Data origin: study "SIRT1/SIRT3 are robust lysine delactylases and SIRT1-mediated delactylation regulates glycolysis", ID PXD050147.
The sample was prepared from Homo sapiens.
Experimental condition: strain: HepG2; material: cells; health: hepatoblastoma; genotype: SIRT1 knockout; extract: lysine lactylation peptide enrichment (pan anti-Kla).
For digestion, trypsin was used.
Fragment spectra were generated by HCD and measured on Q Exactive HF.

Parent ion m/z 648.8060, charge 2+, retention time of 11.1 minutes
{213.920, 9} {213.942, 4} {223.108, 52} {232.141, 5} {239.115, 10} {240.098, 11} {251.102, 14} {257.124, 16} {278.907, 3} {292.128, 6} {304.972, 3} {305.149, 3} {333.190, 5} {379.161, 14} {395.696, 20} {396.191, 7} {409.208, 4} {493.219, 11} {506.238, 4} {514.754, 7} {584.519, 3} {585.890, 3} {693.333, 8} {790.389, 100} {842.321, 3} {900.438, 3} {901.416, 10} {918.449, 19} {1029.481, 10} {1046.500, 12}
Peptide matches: {"SYQQPK(lac)C(cam)TGR": 0.75}
Measured neutral mass: 1295.597 Da
Explained peaks:
  790.389 y6
  223.108 a2
  395.696 y6(2+)
  918.449 y7
  257.124 internal QQ
  379.161 b3
  251.102 b2
  1046.500 y8
  493.219 y4
  1029.481 y8-NH3
  901.416 y7-NH3
  693.333 y5
  514.754 y8-H2O(2+)
  292.128 internal YQ
  333.190 y3
  232.141 y2
  900.438 y7-H2O